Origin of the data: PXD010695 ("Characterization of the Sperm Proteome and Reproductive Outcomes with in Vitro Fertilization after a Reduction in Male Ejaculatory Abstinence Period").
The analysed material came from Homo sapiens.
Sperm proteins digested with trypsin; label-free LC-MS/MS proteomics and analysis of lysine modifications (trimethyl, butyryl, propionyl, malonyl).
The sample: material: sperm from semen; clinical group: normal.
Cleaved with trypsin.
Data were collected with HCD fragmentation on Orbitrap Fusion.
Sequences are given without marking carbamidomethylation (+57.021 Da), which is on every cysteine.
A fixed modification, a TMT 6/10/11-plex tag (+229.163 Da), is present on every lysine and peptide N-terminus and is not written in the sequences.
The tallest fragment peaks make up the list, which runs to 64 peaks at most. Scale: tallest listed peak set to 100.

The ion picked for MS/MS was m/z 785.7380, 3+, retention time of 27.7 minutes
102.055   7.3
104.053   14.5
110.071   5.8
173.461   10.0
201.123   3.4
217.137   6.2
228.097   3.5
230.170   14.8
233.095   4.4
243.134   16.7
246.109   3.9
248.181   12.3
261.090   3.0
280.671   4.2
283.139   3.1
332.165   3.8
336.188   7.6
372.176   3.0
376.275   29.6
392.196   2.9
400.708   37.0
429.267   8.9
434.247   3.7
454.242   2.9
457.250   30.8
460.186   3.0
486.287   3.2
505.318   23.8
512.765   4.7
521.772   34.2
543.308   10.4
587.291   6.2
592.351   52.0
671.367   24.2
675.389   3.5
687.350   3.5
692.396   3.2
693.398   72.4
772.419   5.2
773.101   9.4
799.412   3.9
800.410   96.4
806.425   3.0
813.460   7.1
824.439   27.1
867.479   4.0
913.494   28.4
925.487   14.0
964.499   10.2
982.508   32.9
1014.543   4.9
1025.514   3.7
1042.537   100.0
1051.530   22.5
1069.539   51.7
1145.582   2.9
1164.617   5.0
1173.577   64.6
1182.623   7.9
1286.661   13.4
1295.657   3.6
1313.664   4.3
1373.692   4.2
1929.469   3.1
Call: AQGGQELEMISGTMTSEK
Probability: 0.99
Modifications: only the fixed ones; Elemental formula: C92[13C]8H169N23[15N]2O35S2; Calculated monoisotopic mass: 2354.1863 Da; Error: +2.5 ppm; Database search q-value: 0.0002; Source protein: Golgi-associated RAB2 interactor protein 3 (GARIN3, Q8TC56); Measured neutral mass: 2354.192 Da; Order not shown by the fragments: A1-Q2
Assignments:
immonium E	102.055
immonium M	104.053
internal IS	201.123
internal SGT-H2O	228.097
whole tag	230.170
internal TM	233.095
internal EL	243.134
internal SGT	246.109
internal EM	261.090
internal MIS	332.165
internal ELE	372.176
y1+	376.275
b2+	429.267
y6-H2O++	454.242
b3+	486.287
y2+	505.318
b4+	543.308
y3+	592.351
b5+	671.367
y4-H2O+	675.389
y4+	693.398
a6+	772.419
b6+	800.410
y5-H2O+	806.425
y5+	824.439
b7+	913.494
y6+	925.487
y7-H2O+	964.499
y7+	982.508
a8+	1014.543
b8-NH3+	1025.514
b8+	1042.537
y8-H2O+	1051.530
y8+	1069.539
a9+	1145.582
y9-H2O+	1164.617
b9+	1173.577
y9+	1182.623
b10+	1286.661
y10-H2O+	1295.657
y10+	1313.664
b11+	1373.692